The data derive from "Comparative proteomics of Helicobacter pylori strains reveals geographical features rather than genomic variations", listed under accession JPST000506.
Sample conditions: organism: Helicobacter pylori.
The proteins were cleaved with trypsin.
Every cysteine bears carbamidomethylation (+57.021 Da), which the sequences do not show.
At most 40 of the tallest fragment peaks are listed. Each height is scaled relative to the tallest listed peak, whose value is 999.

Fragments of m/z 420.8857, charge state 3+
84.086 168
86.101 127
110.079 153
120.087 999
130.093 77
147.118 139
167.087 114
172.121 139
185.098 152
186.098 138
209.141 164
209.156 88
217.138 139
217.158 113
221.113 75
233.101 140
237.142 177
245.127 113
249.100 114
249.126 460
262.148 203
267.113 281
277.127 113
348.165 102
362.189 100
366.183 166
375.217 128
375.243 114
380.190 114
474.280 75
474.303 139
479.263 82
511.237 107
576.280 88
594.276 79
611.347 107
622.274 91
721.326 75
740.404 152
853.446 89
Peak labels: a1 at 120.087, y1-NH3 at 130.093, y1 at 147.118, y2-NH3 at 245.127, a2 at 249.126, y2 at 262.148, b2 at 277.127, y6-NH3^2 at 362.189, internal EHV at 366.183, y3 at 375.217, y4 at 474.303, internal IEHV at 479.263, internal MIEH at 511.237, y5 at 611.347, y6 at 740.404, y7 at 853.446
Leading candidate: FEMIEHVLDK (0.99)
Calculated mass: 1259.6220 Da
Precursor error: +10.5 ppm
Residues the ladder does not order: F1-E2